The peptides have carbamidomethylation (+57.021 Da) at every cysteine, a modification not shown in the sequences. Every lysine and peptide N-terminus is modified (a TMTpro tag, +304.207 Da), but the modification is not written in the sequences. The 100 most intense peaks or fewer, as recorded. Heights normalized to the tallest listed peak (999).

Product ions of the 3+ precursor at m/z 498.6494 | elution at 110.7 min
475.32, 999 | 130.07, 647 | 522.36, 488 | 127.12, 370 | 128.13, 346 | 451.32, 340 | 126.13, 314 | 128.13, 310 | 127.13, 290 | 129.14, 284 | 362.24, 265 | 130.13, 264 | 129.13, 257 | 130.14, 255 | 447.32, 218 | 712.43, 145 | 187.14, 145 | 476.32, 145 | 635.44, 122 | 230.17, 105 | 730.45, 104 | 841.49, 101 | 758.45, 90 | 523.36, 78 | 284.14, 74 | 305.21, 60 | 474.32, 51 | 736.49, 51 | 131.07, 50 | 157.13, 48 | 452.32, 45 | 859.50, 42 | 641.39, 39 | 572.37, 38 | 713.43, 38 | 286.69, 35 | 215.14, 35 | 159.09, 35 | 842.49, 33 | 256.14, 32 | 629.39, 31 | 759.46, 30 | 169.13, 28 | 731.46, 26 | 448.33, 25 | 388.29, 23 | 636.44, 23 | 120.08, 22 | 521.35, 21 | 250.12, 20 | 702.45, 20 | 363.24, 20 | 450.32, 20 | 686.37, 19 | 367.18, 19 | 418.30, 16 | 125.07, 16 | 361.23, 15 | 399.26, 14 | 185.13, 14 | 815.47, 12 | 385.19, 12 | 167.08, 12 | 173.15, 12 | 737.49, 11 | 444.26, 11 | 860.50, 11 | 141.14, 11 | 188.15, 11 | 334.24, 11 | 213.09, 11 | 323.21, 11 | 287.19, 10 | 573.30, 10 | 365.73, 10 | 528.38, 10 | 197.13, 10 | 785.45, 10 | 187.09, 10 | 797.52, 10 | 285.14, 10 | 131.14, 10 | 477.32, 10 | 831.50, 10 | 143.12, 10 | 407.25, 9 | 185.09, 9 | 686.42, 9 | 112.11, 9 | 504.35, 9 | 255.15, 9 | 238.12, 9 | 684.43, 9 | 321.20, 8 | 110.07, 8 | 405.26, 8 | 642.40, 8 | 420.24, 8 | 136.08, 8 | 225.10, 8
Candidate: GLPWTLAK [0.99]
Mods: only the fixed ones | Mass error: +0.1 ppm | Explained intensity: 80% | Protein: Oxaloacetate tautomerase FAHD1, mitochondrial (FAHD1, Q6P587) | Organism: Homo sapiens
What each peak is:
126.13  tag reporter
127.12  tag reporter
127.13  tag reporter
128.13  tag reporter
128.13  tag reporter
129.13  tag reporter
129.14  tag reporter
130.13  tag reporter
130.14  tag reporter
131.14  tag reporter
157.13  internal LA-CO
159.09  immonium W
185.13  internal LA
187.14  internal TL-CO
188.15  internal TL-CO isotope
197.13  internal TL-H2O
215.14  internal TL
256.14  internal PW-CO
284.14  internal PW
285.14  internal PW isotope
305.21  cleaved tag
334.24  a1
362.24  b1
363.24  b1 isotope
367.18  internal PWT-H2O
385.19  internal PWT
447.32  a2
448.33  a2 isotope
451.32  y1
452.32  y1 isotope
475.32  b2
476.32  b2 isotope
477.32  b2 2nd isotope
504.35  y2-H2O
522.36  y2
523.36  y2 isotope
572.37  b3
635.44  y3
636.44  y3 isotope
730.45  a4
731.46  a4 isotope
736.49  y4
737.49  y4 isotope
758.45  b4
759.46  b4 isotope
831.50  a5
841.49  b5-H2O
842.49  b5-H2O isotope
859.50  b5
860.50  b5 isotope

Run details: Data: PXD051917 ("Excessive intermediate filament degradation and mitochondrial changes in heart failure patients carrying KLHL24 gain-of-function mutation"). Species of origin: Homo sapiens. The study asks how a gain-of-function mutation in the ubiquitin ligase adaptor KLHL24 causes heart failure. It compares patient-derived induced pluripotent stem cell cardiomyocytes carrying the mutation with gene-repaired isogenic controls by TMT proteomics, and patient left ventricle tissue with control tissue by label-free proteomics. Protein cleavage by trypsin. The fragmentation method was HCD, and the measurements were made on Orbitrap Exploris 480.